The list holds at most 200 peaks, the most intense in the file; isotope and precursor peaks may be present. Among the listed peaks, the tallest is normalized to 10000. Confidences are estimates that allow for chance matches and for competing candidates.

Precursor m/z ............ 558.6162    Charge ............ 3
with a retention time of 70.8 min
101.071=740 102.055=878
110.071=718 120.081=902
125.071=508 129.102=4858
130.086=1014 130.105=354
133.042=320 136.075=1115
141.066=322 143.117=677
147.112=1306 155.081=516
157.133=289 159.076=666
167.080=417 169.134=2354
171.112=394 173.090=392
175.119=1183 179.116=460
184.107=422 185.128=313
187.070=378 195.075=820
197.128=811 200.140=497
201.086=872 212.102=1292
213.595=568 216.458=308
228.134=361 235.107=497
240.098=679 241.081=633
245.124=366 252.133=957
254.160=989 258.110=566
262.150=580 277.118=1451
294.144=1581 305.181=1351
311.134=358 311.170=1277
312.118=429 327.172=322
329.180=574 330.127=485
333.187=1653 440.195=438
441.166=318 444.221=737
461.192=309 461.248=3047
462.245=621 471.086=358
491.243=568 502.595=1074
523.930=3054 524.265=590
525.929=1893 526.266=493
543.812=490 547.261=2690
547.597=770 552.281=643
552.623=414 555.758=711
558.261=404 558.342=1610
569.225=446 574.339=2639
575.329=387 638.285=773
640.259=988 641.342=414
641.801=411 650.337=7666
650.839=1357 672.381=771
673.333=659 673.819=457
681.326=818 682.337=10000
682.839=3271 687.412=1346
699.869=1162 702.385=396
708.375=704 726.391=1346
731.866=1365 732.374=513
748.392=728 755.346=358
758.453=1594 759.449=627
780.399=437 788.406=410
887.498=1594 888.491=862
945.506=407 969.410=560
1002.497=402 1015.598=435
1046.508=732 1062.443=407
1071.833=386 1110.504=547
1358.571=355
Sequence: NPVPRPFLDM[Oxidation]GEGTK
Estimated confidence: confident
Modifications: oxidation on M10
Calculated mass: 1672.8243 Da
Intensity explained: 44%
Cleavages seen: 8 of 14
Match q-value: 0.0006
Source protein: B-cell antigen receptor complex-associated protein alpha chain (Cd79a, P11911)
Residues: 121-135
Taxon: Mus musculus
Stretches of unproven order: P4-R5, P6-D9, G11-E12, G13-T14
Fragment ions: 682.337 (y12^2+), 650.337 (y12-CH4SO^2+), 129.102 (y1-H2O), 682.839 (y12^2+ 13C), 294.144 (b3-NH3), 731.866 (y13^2+), 650.839 (y12-CH4SO^2+ 13C), 305.181 (y3), 726.391 (int(PRPFLD)), 147.112 (y1), 212.102 (b2), 311.170 (b3), 699.869 (y13-CH4SO^2+), 130.086 (y1-NH3), 120.081 (imm F), 102.055 (imm E), 195.075 (b2-NH3), 638.285 (y6), 1046.508 (y10-CH4SO), 748.392 (y14-CH4SO^2+), 555.758 (y10^2+), 673.333 (y12-H2O^2+), 491.243 (y5), 1110.504 (y10), 732.374 (y13^2+ 13C), 673.819 (y12-NH3^2+), 780.399 (y14^2+), 184.107 (a2), 311.134 (y6-NH3^2+), 130.105 (y1-H2O 13C)

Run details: The sample originates from Mus musculus. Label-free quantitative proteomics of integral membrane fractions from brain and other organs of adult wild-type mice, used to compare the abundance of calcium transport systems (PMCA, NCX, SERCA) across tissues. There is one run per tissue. The sample: genotype: wild type; material: spleen; extract: integral membrane fraction (carbonate-extracted); time: adult. The proteins were cleaved with trypsin.